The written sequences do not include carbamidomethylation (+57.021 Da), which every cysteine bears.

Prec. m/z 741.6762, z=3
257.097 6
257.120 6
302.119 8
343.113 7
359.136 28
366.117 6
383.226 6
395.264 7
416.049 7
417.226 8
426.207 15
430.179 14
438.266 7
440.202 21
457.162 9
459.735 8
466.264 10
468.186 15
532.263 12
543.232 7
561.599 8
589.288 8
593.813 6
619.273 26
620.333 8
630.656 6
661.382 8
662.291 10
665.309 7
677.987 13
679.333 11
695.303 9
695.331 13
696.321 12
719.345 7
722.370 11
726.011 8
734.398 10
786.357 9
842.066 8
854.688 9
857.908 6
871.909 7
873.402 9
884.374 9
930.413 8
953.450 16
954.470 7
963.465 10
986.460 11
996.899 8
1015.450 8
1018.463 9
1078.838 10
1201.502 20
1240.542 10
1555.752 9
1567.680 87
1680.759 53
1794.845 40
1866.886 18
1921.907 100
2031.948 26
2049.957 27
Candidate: (+42.01)-MQGALIGSWHNSGFYGHYR
How sure: 99%
Other candidates: n/a
Elemental formula: C101H139N29O27S
Bonds covered: 9 of 18
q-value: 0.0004
Precursor neutral mass: 2222.007 Da
Stretches of unproven order: G7-W9, H10-F14, G16-R19
Explained peaks: y4 at 532.263, y5 +Y at 695.331, y10++ at 619.273, y13 +GSW at 1567.680, y14 +I at 1680.759, y17 +GAL at 1921.907, y18 +Q at 2049.957, b2 +(+42.01)-MQ at 302.119, b3 +G at 359.136, b4 +A at 430.179, b9 at 986.460, y18-H2O at 2031.948

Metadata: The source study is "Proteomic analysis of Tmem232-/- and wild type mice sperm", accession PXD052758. The sample was sourced from Mus musculus. Sample conditions: material: sperm from caudal epididymis; time: 8 weeks old; multiplexed genotypes: Tmem232 knockout and wild type. Protease for the digest: trypsin. Run on timsTOF Pro. The software merged each recognised isotope cluster into one peak at charge 1.